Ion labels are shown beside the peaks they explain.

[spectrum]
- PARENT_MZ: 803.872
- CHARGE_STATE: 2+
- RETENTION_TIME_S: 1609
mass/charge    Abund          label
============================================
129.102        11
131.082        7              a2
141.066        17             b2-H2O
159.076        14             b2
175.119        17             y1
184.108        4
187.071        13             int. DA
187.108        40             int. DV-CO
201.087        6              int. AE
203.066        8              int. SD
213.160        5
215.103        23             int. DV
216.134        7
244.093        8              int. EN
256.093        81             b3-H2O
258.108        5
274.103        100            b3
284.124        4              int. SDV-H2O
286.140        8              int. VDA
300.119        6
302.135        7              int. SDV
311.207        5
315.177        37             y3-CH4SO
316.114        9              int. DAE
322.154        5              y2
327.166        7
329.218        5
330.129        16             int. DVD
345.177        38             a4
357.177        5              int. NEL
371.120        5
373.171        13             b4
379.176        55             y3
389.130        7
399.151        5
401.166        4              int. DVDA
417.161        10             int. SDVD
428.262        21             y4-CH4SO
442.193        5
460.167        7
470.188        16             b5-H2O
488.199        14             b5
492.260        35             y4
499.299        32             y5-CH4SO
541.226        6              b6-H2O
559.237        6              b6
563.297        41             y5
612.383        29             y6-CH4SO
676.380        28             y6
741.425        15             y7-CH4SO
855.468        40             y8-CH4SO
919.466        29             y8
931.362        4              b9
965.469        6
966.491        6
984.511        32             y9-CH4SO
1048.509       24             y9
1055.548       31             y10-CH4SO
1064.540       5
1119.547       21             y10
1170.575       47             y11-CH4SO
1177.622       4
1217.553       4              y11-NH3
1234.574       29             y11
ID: ASDVDAENELALGM(ox)R (99%)
Modifications: oxidation on M14
Cleavages seen: 12 of 14
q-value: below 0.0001
Observed mass: 1605.729 Da
Order not fixed by the main ion series: A1-S2, N8-E9

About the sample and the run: Sample species: Aliivibrio salmonicida LFI1238. The sample: strain: LFI1238; medium: minimal medium with 1% beta-chitin as sole carbon source; time: mid-exponential phase. Protein cleavage by trypsin. Note that the data were acquired on Q Exactive with HCD fragmentation.